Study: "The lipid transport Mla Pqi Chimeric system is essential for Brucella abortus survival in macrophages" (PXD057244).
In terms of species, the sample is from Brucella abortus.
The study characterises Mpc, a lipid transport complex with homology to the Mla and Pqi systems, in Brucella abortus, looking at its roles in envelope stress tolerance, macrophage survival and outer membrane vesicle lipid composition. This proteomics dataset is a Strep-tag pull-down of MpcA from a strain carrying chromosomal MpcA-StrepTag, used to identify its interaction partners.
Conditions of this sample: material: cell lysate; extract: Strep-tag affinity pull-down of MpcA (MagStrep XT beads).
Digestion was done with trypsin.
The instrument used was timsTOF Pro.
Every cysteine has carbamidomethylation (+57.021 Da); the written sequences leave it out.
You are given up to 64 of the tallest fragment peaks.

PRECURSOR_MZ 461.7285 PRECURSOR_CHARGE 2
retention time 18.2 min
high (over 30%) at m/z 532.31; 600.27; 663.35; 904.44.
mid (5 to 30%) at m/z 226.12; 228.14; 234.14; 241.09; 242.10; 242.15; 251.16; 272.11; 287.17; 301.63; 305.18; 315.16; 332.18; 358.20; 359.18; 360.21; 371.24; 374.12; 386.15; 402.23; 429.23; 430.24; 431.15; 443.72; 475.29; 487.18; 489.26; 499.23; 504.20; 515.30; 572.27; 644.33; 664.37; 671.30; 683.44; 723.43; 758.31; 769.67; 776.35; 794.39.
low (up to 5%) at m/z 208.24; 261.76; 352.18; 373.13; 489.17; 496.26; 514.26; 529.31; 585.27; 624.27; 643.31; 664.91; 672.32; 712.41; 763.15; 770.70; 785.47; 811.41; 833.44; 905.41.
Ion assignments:
y2+: 234.14
b2-H2O+: 242.10
internal GLA: 242.15
y3-H2O+: 287.17
y3+: 305.18
y7++: 332.18
b3-H2O+: 373.13
b3-NH3+: 374.12
b4-NH3+: 431.15
y5+: 475.29
b5-H2O+: 487.18
y6+: 532.31
b6-H2O+: 600.27
y7+: 663.35
b7-H2O+: 671.30
b8+: 776.35
y8+: 794.39
Peptide call: QMMGGLASK
Est. probability: 99%
Modified residues: none | Monoisotopic mass: 921.4412 Da | Matched intensity: 54% | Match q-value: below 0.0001 | Protein: Signal recognition particle protein (ffh, Q57B63) | Protein positions: 440-448 | Neutral mass: 921.442 Da